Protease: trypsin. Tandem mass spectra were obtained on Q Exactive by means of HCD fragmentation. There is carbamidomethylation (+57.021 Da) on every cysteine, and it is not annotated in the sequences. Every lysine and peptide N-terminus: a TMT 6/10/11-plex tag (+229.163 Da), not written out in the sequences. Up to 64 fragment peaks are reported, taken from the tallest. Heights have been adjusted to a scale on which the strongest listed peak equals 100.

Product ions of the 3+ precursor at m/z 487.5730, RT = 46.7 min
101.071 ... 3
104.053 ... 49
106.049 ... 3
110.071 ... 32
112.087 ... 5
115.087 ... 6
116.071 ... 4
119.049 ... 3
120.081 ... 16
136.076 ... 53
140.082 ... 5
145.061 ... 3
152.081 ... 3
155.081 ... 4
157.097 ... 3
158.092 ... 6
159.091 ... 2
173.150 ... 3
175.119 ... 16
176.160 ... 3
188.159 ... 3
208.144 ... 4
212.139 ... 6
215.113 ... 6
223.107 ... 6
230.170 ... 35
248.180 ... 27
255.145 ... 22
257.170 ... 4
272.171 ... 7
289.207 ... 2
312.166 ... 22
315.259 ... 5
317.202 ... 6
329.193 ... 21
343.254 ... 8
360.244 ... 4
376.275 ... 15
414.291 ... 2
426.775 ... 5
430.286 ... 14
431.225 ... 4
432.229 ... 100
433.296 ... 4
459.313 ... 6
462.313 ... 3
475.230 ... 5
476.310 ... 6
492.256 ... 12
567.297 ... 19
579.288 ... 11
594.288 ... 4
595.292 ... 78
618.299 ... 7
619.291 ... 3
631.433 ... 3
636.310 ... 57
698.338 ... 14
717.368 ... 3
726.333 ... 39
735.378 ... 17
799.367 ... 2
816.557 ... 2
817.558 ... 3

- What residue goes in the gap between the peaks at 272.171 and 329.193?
  The gap comes to 57.022. The residue that fits is glycine (G), residue mass 57.021.

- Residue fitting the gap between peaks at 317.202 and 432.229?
  Taking the difference yields 115.027, in agreement with aspartate (D), residue mass 115.027.

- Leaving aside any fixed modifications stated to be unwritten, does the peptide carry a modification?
  Nope.

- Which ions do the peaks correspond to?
  104.053 [imm(M)] | 112.087 [imm(R-NH3)] | 136.076 [imm(Y)] | 145.061 [internal GS] | 155.081 [internal GP] | 157.097 [internal VG] | 158.092 [y1-NH3] | 175.119 [y1] | 230.170 [tag ion] | 255.145 [y2-NH3] | 272.171 [y2] | 289.207 [a1] | 312.166 [y3-NH3] | 317.202 [b1] | 329.193 [y3] | 432.229 [b2] | 475.230 [y4-NH3] | 492.256 [y4] | 567.297 [a3] | 579.288 [y5] | 595.292 [b3] | 618.299 [y6-H2O] | 636.310 [y6] | 698.338 [a4] | 717.368 [y7-H2O] | 726.333 [b4] | 735.378 [y7]

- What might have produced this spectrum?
  SDYMVGSYGPR
Confidence: almost certain

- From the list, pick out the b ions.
  b1, b2, b3 and b4.